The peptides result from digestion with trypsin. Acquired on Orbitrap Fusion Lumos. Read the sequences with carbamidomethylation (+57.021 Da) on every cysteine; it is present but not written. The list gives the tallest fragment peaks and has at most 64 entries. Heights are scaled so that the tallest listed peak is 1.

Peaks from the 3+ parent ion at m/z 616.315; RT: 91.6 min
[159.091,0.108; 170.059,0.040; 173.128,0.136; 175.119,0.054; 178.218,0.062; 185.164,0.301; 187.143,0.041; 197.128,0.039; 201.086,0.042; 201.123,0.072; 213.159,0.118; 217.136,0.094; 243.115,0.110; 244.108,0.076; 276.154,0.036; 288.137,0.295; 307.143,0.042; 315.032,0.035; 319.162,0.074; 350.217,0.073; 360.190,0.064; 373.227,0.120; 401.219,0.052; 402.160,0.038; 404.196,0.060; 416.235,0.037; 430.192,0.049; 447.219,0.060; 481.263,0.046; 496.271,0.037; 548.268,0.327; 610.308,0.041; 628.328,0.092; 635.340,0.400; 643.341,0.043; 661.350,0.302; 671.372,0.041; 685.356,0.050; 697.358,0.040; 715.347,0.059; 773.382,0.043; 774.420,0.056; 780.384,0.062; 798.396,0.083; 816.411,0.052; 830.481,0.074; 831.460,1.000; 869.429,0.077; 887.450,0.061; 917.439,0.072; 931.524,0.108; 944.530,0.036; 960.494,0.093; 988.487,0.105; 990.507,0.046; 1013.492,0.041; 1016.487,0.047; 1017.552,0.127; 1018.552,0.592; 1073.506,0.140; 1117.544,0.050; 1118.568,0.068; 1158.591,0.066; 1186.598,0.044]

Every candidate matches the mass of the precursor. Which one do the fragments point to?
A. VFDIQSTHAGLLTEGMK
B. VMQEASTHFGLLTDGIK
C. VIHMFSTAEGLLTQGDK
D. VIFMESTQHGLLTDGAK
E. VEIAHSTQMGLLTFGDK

C

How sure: secure
Identified fragments: a2 (185.164); internal AE (201.086); b2 (213.159); y3 (319.162); b3 (350.217); internal TQGD (402.160); y8^2+ (416.235); y4-NH3 (430.192); y4 (447.219); b4 (481.263); y5 (548.268); y12^2+ (610.308); b5 (628.328); y6-H2O (643.341); y6 (661.350); b6-H2O (697.358); b6 (715.347); b7-H2O (798.396); b7 (816.411); y8 (831.460); b8-H2O (869.429); b8 (887.450); y9 (960.494); a9 (988.487); b9 (1016.487); b10 (1073.506); a11 (1158.591); b11 (1186.598)